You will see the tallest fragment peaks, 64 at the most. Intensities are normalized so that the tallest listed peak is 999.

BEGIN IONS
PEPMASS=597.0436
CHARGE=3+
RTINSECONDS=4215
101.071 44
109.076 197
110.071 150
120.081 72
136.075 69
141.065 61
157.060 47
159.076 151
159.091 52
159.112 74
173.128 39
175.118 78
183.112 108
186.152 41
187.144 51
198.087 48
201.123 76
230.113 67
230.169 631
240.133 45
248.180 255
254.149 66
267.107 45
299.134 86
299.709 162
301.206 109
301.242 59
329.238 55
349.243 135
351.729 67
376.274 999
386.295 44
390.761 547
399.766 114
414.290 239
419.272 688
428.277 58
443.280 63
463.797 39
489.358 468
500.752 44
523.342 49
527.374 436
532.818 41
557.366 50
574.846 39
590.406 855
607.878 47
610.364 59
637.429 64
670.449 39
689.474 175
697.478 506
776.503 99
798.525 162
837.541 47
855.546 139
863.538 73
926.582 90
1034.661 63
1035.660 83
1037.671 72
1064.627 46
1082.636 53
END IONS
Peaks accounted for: 376.274 [y1 +K[TMT6plex]], 489.358 [y2 +L], 590.406 [y3 +T], 689.474 [y4 +V], 776.503 [y5 +S], 863.538 [y6 +S], 301.206 [b1 +[TMT6plex]-A], 414.290 [b2 +I], 527.374 [b3 +I], 697.478 [b5 +AV], 798.525 [b6 +T], 855.546 [b7 +G], 926.582 [b8 +A], 837.541 [b7-H2O], 1082.636 [b10-H2O], 386.295 [a2], 141.065 [internal TG-H2O], 159.076 [internal TG], 173.128 [internal VT-CO], 183.112 [internal VT-H2O], 201.123 [internal VT], 230.113 [internal TGA], 230.169 [whole tag]
Plausible peptides:
#1 [TMT6plex]-AIIAVTGASSVTLK[TMT6plex] (high)
Monoisotopic mass: 1788.1126 Da; Precursor error: -2.0 ppm; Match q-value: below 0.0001; Protein match: U3 small nucleolar RNA-associated protein 6 homolog (Utp6, Q8VCY6); Residues: 465-478; Residues whose order the peaks leave open: A4-V5

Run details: The sample is from Mus musculus. Conditions of this sample: material: CD4+ T cell blasts; extract: streptavidin affinity purification; mixed: p110δ-AviTag vs control pull-down, unstimulated vs TCR-stimulated. Peptides were generated by digestion with trypsin. Peptides were fragmented with HCD and the spectra were recorded on Q Exactive Plus.